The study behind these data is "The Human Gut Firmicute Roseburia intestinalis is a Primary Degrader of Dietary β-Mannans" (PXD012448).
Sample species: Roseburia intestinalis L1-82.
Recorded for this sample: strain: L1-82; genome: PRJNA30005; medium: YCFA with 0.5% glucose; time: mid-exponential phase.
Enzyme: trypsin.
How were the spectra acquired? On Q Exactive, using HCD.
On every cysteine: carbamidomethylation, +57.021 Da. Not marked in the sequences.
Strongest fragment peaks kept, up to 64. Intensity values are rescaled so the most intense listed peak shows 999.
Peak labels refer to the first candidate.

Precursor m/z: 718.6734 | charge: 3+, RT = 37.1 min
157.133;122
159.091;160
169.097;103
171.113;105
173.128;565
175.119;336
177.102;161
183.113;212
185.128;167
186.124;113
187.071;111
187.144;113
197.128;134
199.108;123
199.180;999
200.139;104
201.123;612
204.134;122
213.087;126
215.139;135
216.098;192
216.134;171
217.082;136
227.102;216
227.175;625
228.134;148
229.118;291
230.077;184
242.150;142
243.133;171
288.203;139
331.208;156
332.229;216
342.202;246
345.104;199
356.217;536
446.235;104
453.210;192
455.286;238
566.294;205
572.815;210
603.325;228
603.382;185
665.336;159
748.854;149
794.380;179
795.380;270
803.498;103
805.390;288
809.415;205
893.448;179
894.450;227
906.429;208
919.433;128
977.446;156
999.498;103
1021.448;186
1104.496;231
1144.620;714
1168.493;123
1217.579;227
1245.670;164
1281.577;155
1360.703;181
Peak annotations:
175.12  y1+ +R
288.20  y2+ +I
603.33  y4+ +EW
805.39  y6+ +SD
906.43  y7+ +T
1168.49  y9+ +M[+15.9949]D
1281.58  y10+ +L
748.85  y12++ +SK
977.45  y16++
201.12  b2+ +VT
1104.50  y9-CH4SO+
1217.58  y10-CH4SO+
183.11  b2-H2O+
173.13  a2+
345.10  internal-NDD
159.09  W immonium
Sequences that fit: {"VTNDDLSKLM[+15.9949]DTSDEWIR": "99%"}
Mods: oxidation on M10
Bond coverage: 9 of 17
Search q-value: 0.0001
Protein's organism: Roseburia intestinalis
Stretches of unproven order: V1-T2, N3-L6, S7-K8, M10-D11, S13-D14, E15-W16